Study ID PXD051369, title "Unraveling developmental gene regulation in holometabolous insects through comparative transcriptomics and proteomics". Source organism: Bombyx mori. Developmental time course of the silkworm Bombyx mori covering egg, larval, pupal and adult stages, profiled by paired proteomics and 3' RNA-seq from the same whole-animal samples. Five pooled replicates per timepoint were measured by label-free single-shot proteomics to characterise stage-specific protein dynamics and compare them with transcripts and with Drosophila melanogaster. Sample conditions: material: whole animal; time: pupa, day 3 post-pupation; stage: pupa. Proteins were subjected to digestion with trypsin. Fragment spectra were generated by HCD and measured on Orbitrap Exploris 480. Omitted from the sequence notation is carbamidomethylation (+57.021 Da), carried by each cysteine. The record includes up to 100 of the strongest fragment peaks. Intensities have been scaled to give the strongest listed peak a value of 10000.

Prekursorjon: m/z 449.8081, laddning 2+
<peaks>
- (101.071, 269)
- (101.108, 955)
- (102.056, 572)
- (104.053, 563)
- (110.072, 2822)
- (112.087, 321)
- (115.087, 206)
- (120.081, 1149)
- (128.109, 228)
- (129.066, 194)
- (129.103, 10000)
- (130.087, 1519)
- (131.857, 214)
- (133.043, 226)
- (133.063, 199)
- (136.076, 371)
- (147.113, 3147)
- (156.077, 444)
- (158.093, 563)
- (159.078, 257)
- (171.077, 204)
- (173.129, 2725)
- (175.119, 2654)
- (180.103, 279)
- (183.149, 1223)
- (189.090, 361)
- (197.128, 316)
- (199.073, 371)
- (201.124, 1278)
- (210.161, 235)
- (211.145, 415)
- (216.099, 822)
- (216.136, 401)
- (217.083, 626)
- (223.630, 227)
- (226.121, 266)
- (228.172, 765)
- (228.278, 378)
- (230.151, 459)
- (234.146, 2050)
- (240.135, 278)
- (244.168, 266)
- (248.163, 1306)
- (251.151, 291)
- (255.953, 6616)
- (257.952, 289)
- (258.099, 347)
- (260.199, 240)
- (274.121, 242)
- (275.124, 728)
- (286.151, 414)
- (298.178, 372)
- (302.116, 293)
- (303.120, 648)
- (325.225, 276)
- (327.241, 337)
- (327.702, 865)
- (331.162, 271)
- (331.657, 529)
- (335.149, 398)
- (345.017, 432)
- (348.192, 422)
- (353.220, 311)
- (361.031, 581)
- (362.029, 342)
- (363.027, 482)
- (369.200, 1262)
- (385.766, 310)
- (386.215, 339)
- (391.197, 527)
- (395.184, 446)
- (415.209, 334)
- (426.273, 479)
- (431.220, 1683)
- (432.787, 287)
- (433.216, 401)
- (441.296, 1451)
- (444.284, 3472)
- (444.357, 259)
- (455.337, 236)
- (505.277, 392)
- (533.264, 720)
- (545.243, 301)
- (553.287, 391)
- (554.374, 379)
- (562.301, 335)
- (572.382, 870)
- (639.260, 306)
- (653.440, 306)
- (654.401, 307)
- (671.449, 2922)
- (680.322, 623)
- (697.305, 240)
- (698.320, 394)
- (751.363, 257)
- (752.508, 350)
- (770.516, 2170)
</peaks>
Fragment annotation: a1 = 101.108 | y1-H2O = 129.103 | y1-NH3 = 130.087 | y1 = 147.113 | b2-H2O = 210.161 | b2-NH3 = 211.145 | b2 = 228.172 | y2-H2O = 230.151 | y2 = 248.163 | internal PVT = 298.178 | internal VKP = 325.225 | b3 = 327.241 | y7 2+ = 385.766 | y4-H2O = 426.273 | prec-NH3 2+ = 441.296 | y4 = 444.284 | b4 = 455.337 | y5-H2O = 554.374 | y5 = 572.382 | y6-H2O = 653.440 | y6 = 671.449 | b7 = 752.508 | y7 = 770.516
Interpretation: KVVKPVTK, 99%
Modified residues: none; Calculated mass: 897.6011 Da; Share of listed intensity explained: 41%; Cleavages seen: 6 of 7; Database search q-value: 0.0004; Protein: Ribosomal protein L23A (RpL23A, Q5UAR5); Residues: 209-216; Taxon: Bombyx mori; Order not shown by the fragments: P5-V6